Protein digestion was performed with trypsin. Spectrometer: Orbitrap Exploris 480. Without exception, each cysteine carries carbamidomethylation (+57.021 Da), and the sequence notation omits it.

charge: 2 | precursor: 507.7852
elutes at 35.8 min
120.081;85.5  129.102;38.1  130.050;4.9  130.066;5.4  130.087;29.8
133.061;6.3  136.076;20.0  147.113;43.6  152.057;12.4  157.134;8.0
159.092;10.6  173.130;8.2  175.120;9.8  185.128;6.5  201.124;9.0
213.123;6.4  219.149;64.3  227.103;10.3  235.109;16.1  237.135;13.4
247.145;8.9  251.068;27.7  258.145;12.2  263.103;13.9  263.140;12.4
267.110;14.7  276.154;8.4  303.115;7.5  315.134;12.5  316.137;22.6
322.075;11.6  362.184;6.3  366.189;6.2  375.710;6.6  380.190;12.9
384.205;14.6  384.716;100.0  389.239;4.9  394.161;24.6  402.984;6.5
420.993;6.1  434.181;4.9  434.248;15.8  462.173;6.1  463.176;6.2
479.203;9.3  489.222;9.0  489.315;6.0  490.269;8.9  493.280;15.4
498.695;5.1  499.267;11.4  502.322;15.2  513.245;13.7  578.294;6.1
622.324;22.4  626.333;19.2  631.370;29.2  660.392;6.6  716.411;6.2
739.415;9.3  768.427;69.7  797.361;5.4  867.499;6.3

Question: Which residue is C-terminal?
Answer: Lysine, symbol K.

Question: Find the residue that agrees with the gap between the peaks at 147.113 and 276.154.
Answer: For a gap of 129.041, the match is glutamate (E), with residue mass 129.043.

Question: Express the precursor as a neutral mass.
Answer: 1013.556 Da, from (m/z − 1.00728) × 2.

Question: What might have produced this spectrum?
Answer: FVHELLEK (0.99)

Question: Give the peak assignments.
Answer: 384.716 (y6(2+)) | 120.081 (imm(F)) | 768.427 (y6) | 219.149 (a2) | 147.113 (y1) | 129.102 (y1-18) | 130.087 (y1-17) | 631.370 (y5) | 626.333 (b5) | 434.248 (y7(2+)) | 493.280 (HELL internal) | 502.322 (y4) | 267.110 (HE internal) | 384.205 (b3) | 513.245 (b4) | 237.135 (VH internal) | 258.145 (y2-18) | 499.267 (precursor-17(2+)) | 739.415 (b6) | 247.145 (b2) | 276.154 (y2) | 375.710 (y6-18(2+)) | 867.499 (y7) | 366.189 (b3-18) | 389.239 (y3)

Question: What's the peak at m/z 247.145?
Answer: The peak at m/z 247.145 is b2: the first 2 residues (FV), charge 1+.

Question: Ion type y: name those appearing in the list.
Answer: y1, y2, y3, y4, y5, y6 and y7.

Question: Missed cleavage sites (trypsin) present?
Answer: Zero.